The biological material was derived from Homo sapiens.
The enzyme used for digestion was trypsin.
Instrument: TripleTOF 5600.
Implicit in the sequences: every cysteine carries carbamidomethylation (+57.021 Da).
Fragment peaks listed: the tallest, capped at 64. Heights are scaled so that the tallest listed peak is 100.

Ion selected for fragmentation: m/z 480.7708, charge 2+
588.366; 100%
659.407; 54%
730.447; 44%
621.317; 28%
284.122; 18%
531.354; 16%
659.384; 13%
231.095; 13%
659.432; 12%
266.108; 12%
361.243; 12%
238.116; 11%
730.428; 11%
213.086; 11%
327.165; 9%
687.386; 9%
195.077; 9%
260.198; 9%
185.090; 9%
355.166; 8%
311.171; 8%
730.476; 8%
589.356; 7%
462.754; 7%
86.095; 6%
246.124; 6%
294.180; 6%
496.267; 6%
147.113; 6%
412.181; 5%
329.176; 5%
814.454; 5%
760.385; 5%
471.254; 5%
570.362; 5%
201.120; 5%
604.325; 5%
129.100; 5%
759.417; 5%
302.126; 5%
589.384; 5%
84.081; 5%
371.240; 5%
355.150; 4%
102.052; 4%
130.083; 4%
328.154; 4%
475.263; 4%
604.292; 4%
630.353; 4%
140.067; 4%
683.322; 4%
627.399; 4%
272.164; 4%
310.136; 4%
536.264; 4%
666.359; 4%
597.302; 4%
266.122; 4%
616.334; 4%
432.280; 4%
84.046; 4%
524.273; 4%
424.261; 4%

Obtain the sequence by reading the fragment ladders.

The neutral mass calculated from the precursor m/z 480.7708 and charge 2+ is 959.527 Da.

y series, C-terminal residue first, counted from water plus a proton (19.018):
y1 147.113: +128.095 = K
y2 260.198: +113.085 = L/I
y3 361.243: +101.045 = T
y5 531.354: +170.111 = possibly A + V, or G + L/I
y6 588.366: +57.012 = G
y7 659.407: +71.041 = A
y8 730.447: +71.040 = A
The last y ion falls 230.09 short of MH+, which corresponds to possibly E + T

Together the steps give <230.09>AAG<170.111>TLK, with each open stretch written as its mass. Leu and Ile weigh the same, so both are written L.

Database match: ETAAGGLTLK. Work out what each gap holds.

230.09 = ET (calculated 230.090)
170.111 = GL (calculated 170.106)
Calculated mass 959.529 Da; observed 959.527 Da.

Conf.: 99%
Matched peaks: immonium E-H2O at 84.046; immonium K-NH3 at 84.081; immonium L/I at 86.095; y1-H2O at 129.100; y1 at 147.113; b2-H2O at 213.086; b2 at 231.095; y2 at 260.198; b3-H2O at 284.122; b4-H2O at 355.166; y3 at 361.243; b5-H2O at 412.181; y5 at 531.354; y6-H2O at 570.362; y6 at 588.366; y7 at 659.407; y8 at 730.447; y9-NH3 at 814.454